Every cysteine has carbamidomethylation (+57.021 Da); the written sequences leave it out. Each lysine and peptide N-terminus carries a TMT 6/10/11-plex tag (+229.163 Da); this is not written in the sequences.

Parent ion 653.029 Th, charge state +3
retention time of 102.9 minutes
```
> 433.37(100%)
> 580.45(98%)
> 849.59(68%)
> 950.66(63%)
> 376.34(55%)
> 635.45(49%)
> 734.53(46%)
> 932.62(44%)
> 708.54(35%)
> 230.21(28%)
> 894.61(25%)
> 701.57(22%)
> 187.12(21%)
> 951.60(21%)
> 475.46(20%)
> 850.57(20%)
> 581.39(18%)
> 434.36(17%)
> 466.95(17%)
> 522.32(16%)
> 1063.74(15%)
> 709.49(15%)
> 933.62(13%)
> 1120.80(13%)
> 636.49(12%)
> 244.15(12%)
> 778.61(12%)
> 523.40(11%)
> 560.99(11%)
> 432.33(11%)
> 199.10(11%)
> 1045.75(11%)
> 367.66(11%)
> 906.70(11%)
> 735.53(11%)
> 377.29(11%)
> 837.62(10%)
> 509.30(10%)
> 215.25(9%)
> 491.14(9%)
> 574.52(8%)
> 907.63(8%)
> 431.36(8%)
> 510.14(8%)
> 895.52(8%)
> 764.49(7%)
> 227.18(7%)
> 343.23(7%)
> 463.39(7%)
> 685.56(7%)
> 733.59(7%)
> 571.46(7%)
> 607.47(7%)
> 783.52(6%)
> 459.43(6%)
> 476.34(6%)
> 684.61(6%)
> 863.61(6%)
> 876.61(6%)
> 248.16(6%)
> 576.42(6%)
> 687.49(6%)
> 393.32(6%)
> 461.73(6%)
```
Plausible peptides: {"YEIVDTLGEGAFGK": "confident, 99%"}
Modifications: only the fixed ones
Molecular formula: C84[13C]8H143N17[15N]2O27
Backbone bonds with an ion: 12 of 13
Explained peaks: 376.34 (y1+) | 377.29 (y1+ 13C) | 393.32 (b1+) | 433.37 (y2+) | 434.36 (y2+ 13C) | 522.32 (b2+) | 560.99 (b8++) | 580.45 (y3+) | 581.39 (y3+ 13C) | 607.47 (a3+) | 635.45 (b3+) | 636.49 (b3+ 13C) | 708.54 (y5+) | 709.49 (y5+ 13C) | 734.53 (b4+) | 735.53 (b4+ 13C) | 837.62 (y6+) | 849.59 (b5+) | 850.57 (b5+ 13C) | 876.61 (y7-H2O+) | 894.61 (y7+) | 895.52 (y7+ 13C) | 932.62 (b6-H2O+) | 933.62 (b6-H2O+ 13C) | 950.66 (b6+) | 951.60 (b6+ 13C) | 1063.74 (b7+) | 1120.80 (b8+)

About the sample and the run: The sample was sourced from Homo sapiens. Protein digestion was performed with trypsin. Mass spectrometer: Orbitrap Fusion. Fragmentation method: HCD. The fragment scans are low resolution (about ±0.5 m/z).